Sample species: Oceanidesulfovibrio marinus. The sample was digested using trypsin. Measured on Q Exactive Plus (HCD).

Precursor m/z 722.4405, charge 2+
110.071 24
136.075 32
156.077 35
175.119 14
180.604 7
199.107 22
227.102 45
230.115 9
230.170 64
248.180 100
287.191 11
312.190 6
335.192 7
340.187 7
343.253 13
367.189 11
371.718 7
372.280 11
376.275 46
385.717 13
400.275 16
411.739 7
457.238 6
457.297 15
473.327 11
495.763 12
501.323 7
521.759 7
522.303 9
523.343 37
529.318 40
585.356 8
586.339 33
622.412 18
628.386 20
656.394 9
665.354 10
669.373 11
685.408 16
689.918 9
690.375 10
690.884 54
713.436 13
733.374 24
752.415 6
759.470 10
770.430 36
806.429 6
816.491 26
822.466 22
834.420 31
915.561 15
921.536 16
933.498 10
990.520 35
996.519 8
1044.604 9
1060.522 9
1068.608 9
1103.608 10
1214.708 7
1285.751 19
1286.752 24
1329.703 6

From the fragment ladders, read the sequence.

For precursor m/z 722.4405 and charge 2+: neutral mass 1442.866 Da.

y series, reading in from the C-terminus, initial value water plus a proton (19.018):
y1 376.275: +357.257 = K(+229.16)
y2 523.343: +147.068 = F
y3 622.412: +99.069 = V
y4 759.470: +137.058 = H
y5 816.491: +57.021 = G
y6 915.561: +99.070 = V
y7 1044.604: +129.043 = E
Gap between the last y ion and the whole peptide (MH+): 399.27 = perhaps A + V, or G + L/I, after taking off the terminal +229.16 (order unknown)

For the b series, read from the N-terminus and start from a proton (1.007):
b1 287.191: +286.184 = G with the terminal +229.16
b2 400.275: +113.084 = L/I
b3 529.318: +129.043 = E
b4 628.386: +99.068 = V
b5 685.408: +57.022 = G
b6 822.466: +137.058 = H
b7 921.536: +99.070 = V
b8 1068.608: +147.072 = F
From the final b ion to the whole peptide (MH+ minus water): 357.26 = K(+229.16)

The match is [TMT6plex]-GIEVGHVFK[TMT6plex] (calculated mass 1442.865 Da). Note that the steps do not separate L from I.

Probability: 99%
Fragment matches: 230.170 -> cleaved tag, 376.275 -> y1, 529.318 -> b3, 523.343 -> y2, 816.491 -> y5, 110.071 -> Imm-H, 822.466 -> b6, 628.386 -> b4, 622.412 -> y3, 921.536 -> b7, 685.408 -> b5, 400.275 -> b2, 915.561 -> y6, 713.436 -> parent-H2O++, 287.191 -> b1, 372.280 -> a2, 759.470 -> y4, 1068.608 -> b8, 1044.604 -> y7, 501.323 -> a3, 411.739 -> b6++